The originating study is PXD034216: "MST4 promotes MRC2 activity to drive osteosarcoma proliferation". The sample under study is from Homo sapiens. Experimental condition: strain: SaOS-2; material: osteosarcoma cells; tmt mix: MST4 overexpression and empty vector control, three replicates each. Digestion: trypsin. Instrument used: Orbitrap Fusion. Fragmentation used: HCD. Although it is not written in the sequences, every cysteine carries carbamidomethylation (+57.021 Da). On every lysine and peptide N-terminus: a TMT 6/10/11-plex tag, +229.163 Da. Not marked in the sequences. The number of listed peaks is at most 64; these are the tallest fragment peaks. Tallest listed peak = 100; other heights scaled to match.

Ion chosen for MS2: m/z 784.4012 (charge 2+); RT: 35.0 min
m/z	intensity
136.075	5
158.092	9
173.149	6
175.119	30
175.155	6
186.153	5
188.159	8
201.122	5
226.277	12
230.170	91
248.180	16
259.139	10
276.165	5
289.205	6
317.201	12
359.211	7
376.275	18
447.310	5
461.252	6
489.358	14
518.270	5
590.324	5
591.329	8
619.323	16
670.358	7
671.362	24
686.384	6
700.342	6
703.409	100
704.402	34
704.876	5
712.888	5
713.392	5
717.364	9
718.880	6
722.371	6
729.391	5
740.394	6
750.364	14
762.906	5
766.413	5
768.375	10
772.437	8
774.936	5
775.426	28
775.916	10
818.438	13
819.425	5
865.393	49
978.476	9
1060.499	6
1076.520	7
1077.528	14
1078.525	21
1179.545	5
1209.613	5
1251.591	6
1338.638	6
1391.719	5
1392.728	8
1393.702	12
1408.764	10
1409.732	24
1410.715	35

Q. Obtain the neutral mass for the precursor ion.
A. Subtract 1.00728 from the m/z and multiply the result by 2: 1566.788 Da.

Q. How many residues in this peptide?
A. 14 residues.

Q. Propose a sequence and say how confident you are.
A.
* SGSGTMN[+0.9840]LGGSLTR | 0.99

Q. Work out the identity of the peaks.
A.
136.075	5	n/a
158.092	9	y1-NH3
173.149	6	n/a
175.119	30	y1
175.155	6	n/a
186.153	5	n/a
188.159	8	n/a
201.122	5	n/a
226.277	12	n/a
230.170	91	tag ion
248.180	16	n/a
259.139	10	y2-NH3
276.165	5	y2
289.205	6	a1
317.201	12	b1
359.211	7	n/a
376.275	18	n/a
447.310	5	n/a
461.252	6	b3
489.358	14	n/a
518.270	5	b4
590.324	5	y6
591.329	8	a5
619.323	16	b5
670.358	7	n/a
671.362	24	n/a
686.384	6	y7-NH3
700.342	6	n/a
703.409	100	y7
704.402	34	n/a
704.876	5	n/a
712.888	5	n/a
713.392	5	n/a
717.364	9	n/a
718.880	6	n/a
722.371	6	a6
729.391	5	n/a
740.394	6	n/a
750.364	14	b6
762.906	5	n/a
766.413	5	n/a
768.375	10	n/a
772.437	8	n/a
774.936	5	n/a
775.426	28	n/a
775.916	10	n/a
818.438	13	y8
819.425	5	n/a
865.393	49	b7
978.476	9	b8
1060.499	6	n/a
1076.520	7	n/a
1077.528	14	n/a
1078.525	21	n/a
1179.545	5	b11
1209.613	5	n/a
1251.591	6	y13
1338.638	6	n/a
1391.719	5	n/a
1392.728	8	n/a
1393.702	12	b13
1408.764	10	n/a
1409.732	24	n/a
1410.715	35	n/a

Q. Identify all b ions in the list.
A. b1, b3, b4, b5, b6, b7, b8, b11 and b13.